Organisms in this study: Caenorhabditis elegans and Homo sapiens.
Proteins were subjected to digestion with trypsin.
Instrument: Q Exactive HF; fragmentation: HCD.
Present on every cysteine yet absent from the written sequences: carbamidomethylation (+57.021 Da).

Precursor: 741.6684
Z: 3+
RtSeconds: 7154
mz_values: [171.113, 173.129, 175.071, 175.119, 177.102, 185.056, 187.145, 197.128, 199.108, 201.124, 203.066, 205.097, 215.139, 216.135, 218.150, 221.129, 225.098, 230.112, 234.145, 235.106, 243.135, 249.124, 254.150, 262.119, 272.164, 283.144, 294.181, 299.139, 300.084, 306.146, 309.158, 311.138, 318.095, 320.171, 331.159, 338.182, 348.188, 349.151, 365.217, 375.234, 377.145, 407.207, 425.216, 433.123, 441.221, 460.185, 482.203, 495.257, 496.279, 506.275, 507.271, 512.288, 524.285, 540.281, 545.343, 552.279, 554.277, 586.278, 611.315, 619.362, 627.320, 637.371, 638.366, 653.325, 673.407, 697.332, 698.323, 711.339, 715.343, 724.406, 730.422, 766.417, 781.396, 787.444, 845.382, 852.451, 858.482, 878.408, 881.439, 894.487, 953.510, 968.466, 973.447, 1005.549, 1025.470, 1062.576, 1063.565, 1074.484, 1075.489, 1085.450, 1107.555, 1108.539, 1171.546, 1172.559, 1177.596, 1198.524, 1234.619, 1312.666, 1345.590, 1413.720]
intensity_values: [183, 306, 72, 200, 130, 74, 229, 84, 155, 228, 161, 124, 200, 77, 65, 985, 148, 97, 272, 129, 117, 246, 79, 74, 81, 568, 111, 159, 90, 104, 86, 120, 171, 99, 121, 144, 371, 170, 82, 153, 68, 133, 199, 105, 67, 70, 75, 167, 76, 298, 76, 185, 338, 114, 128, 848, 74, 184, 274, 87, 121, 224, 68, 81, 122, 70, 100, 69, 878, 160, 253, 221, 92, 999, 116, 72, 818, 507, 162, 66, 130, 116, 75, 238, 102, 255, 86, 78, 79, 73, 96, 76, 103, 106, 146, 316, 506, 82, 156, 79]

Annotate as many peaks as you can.
a2: 173.129
b2: 201.124
y2-H2O: 216.135
y2: 234.145
int DSD-H2O: 300.084
int DSD: 318.095
b3-H2O: 320.171
y3-NH3: 331.159
b3: 338.182
y3: 348.188
int FNS: 349.151
b4-H2O: 407.207
b4: 425.216
int DSDD: 433.123
b8²⁺: 441.221
int YGFN: 482.203
y4: 495.257
b5-H2O: 506.275
b5: 524.285
y5: 552.279
b6-H2O: 619.362
b6: 637.371
y6-H2O: 697.332
y6-NH3: 698.323
y6: 715.343
b7: 766.417
y7: 878.408
b8: 881.439
b9: 968.466
y8: 1025.470
b11: 1198.524
b12: 1345.590

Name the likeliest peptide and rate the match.
ISHSVLEDSDDFYYGFNSK
Probability correct: 99%
Could also be: none

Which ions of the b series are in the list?
b2, b3, b4, b5, b6, b7, b8, b9, b11 and b12.

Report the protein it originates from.
Epoxide hydrolase (CELE_W01A11.1, Q23068, Caenorhabditis elegans), residues 73 to 91.